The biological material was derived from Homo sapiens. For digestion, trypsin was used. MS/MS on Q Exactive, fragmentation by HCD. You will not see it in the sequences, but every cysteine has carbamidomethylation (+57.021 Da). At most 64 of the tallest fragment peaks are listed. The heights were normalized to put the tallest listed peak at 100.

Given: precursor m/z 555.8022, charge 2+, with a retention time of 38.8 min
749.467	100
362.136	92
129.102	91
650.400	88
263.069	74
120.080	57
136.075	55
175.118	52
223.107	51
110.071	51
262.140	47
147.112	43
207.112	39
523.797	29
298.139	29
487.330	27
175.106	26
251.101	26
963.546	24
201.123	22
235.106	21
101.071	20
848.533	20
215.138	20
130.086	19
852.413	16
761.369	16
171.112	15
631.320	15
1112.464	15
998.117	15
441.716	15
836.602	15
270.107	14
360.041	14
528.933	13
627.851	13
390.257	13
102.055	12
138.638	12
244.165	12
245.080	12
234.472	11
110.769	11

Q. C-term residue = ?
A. R, that is, arginine.

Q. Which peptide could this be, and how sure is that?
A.
  M(ox)DVVYALKR, 0.99

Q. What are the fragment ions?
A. 136.075 [Y immonium] | 175.118 [y1] | 263.069 [b2] | 298.139 [b3-CH4SO] | 362.136 [b3] | 487.330 [y4] | 650.400 [y5] | 749.467 [y6] | 848.533 [y7] | 963.546 [y8]

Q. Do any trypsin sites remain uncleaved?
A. The sequence shows 1: after K8.

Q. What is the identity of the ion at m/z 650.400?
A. m/z: 650.400 | Ion: y5 | Description: the last 5 residues (YALKR), charge 1+

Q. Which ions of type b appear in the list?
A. b2 and b3.